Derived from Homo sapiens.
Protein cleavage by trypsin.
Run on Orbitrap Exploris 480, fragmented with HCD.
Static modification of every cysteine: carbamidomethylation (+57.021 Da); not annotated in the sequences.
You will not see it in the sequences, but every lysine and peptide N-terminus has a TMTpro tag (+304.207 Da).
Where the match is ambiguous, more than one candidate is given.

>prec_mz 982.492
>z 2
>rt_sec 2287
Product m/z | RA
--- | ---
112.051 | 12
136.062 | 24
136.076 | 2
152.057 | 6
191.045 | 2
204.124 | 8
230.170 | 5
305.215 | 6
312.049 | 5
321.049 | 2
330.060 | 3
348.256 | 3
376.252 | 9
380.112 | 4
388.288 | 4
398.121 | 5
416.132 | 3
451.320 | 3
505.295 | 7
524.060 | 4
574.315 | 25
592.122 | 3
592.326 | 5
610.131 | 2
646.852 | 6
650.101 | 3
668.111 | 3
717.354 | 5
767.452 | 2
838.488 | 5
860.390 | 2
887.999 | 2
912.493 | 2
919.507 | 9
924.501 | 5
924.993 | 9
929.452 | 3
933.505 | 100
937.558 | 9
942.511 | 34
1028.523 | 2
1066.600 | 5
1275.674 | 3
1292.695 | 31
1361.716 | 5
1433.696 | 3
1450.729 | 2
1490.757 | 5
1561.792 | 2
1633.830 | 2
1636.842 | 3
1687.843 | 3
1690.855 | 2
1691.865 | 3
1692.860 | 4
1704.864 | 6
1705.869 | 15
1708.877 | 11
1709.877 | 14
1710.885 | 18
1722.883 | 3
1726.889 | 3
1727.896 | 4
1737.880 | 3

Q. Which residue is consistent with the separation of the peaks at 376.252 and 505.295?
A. The residue matching the gap of 129.043 is glutamate (E), residue mass 129.043.

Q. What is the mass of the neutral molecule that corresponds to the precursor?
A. Neutral mass = 2 × (m/z − 1.00728) = 1962.969 Da.

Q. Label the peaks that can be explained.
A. 451.32: y1 +K | 767.45: y3 +CR | 838.49: y4 +A | 937.56: y5 +V | 1066.60: y6 +E | 1292.70: y8 +PE | 646.85: y8++ | 376.25: b1 +A | 505.30: b2 +E | 1275.67: y8-NH3 | 1361.72: y9-H3PO4 | 1490.76: y10-H3PO4 | 574.32: b3-H3PO4 | 929.45: b6-H3PO4 | 1028.52: b7-H3PO4 | 348.26: a1 | 933.51: precursor-H3PO4++ | 305.22: whole tag

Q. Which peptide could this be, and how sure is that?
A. AES[Phospho]PEEVACRK [very strong]

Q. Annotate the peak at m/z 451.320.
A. That's y1 at m/z 451.320, in other words the last residue (K), charge 1+.

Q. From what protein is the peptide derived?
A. E3 ubiquitin-protein ligase HUWE1 (HUWE1, Q7Z6Z7), residues 1393 to 1403.

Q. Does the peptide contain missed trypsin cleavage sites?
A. 1 in total, after R10.